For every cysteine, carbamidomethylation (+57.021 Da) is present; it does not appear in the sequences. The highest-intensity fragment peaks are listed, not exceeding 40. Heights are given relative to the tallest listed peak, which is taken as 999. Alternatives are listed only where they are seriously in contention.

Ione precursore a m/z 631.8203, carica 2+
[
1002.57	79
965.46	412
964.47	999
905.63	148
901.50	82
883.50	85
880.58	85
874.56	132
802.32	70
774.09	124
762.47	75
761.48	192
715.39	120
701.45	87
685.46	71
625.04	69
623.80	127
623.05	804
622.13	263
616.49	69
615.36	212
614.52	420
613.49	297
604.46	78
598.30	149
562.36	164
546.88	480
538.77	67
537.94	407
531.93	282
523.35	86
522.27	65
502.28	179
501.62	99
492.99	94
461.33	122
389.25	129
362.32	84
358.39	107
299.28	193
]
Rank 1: MEQLQATVQSK
Match confidence: 0.90
Also possible: n/a
Modified residues: none
Formula: C52H91N15O19S
Error: -6.0 ppm
Explained intensity: 30%
Cleavages seen: 6 of 10
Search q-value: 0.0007
Neutral mass: 1261.626 Da
Stretches of unproven order: M1-E2, Q5-A6, Q9-K11
Peak identities: {"precursor-H2O²⁺": 623.05, "y7": 761.48, "b4": 502.28, "y5": 562.36, "y8": 874.56, "b3": 389.25, "y4": 461.33, "y9-H2O²⁺": 492.99, "b6": 701.45, "b8-H2O": 883.50, "y3": 362.32, "b8": 901.50, "y9": 1002.57, "y7 iso1": 762.47, "b7": 802.32}

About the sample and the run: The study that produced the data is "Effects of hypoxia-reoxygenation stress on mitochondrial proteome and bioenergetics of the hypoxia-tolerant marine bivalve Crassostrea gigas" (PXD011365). The sample analysed here came from Magallana gigas. Experimental condition: material: gill mitochondria; extract: phosphoprotein-enriched mitochondrial proteins. Peptides were generated by digestion with trypsin. MS2 resolution: low (0.5 m/z tolerance).